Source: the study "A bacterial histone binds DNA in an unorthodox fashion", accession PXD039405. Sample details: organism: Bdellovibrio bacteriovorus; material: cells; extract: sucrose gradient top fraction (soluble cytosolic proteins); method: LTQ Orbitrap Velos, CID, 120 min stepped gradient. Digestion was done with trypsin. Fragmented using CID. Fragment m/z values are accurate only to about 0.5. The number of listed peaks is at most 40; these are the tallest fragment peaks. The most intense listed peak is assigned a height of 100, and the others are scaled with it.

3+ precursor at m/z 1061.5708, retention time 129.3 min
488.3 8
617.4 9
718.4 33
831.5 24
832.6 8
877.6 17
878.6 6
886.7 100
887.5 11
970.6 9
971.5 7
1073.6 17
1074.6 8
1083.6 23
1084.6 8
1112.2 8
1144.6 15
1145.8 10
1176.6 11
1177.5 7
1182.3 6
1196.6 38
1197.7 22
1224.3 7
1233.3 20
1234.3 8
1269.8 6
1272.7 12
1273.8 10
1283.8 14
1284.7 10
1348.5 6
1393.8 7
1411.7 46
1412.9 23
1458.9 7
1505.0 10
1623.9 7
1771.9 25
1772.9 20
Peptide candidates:
1. KLGVNTEDLLISQPDTGEQALEITETLVR (99%)
PTMs: none
Monoisotopic mass: 3181.6718 Da
Error: +5.9 ppm
Matched intensity: 91%
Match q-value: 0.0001
From protein: Protein RecA (recA, P62212)
Organism: Bdellovibrio bacteriovorus
Neutral mass: 3181.691 Da
Labelled peaks:
ion	m/z
y(4)	488.3
y(5)	617.4
y(6)	718.4
y(7)	831.5
y(9)	1073.6
y(10)	1144.6
y(11)	1272.7
y(13)	1458.9
y(16)	1771.9
y(16)++	886.7
b(9)	970.6
b(10)	1083.6
b(11)	1196.6
b(13)	1411.7
b(15)	1623.9
b(21)++	1112.2
b(22)++	1176.6
b(23)++	1233.3
b(25)++	1348.5
b(28)++	1505.0
y(16)-H2O++	877.6
b(13)-H2O	1393.8
b(23)-H2O++	1224.3
b(12) or b(24)++	1283.8
y(7) iso1	832.6
y(9) iso1	1074.6
b(10) iso1	1084.6
y(10) iso1	1145.8
b(11) iso1	1197.7
y(11) iso1	1273.8
b(13) iso1	1412.9
y(16) iso1	1772.9